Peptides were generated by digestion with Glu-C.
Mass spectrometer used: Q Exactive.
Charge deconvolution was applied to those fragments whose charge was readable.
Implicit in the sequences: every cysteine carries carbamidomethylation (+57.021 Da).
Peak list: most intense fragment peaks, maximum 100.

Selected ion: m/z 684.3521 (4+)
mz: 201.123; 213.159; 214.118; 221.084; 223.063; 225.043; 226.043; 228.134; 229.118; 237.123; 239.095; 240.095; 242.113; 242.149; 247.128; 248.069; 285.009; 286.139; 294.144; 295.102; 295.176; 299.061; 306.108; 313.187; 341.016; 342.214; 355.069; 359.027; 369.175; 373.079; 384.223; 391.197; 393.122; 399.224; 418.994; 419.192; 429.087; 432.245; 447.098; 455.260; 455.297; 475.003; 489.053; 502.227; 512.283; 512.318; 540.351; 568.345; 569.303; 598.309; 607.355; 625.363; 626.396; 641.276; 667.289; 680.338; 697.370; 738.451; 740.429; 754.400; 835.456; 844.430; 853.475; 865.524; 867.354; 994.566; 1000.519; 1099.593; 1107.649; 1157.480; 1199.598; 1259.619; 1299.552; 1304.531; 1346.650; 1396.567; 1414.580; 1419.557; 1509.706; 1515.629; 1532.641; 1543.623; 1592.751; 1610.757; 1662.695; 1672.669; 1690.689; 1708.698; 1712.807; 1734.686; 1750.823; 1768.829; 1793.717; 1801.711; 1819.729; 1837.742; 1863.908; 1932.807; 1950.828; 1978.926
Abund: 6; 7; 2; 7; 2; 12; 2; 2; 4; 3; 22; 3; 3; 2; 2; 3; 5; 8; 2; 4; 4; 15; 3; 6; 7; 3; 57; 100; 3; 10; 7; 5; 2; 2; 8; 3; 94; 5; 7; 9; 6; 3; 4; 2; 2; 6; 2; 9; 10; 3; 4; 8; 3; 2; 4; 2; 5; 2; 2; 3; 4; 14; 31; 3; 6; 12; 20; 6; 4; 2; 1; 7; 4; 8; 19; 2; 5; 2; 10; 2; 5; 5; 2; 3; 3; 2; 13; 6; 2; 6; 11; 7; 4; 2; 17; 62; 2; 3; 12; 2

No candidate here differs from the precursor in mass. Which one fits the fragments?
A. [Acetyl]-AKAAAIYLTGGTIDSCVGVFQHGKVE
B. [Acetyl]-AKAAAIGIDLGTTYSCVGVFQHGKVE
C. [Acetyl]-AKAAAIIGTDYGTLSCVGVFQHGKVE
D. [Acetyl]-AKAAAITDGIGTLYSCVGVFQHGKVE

Answer: B, [Acetyl]-AKAAAIGIDLGTTYSCVGVFQHGKVE. How many b and y ions does each candidate match? 15 for A, 20 for B, 16 for C and 16 for D.

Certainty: firm, 99%
Peak annotations:
- 214.12: internal AAA
- 228.13: b5++
- 229.12: y2-H2O
- 242.15: b2
- 247.13: y2
- 286.14: internal GID
- 295.18: b3-H2O
- 313.19: b3
- 342.21: internal KAAA
- 384.22: b4
- 399.22: internal IGID
- 432.25: y4
- 455.26: b5
- 540.35: a6
- 568.35: b6
- 569.30: y5
- 607.36: b7-H2O
- 625.36: b7
- 680.34: y6-NH3
- 738.45: b8
- 844.43: y7
- 853.48: b9
- 1000.52: y9
- 1099.59: y10
- 1259.62: y11
- 1346.65: y12
- 1509.71: y13
- 1592.75: y14-H2O
- 1610.76: y14
- 1750.82: y16-H2O
- 1768.83: y16
- 1863.91: y17-H2O
- 1978.93: y18-H2O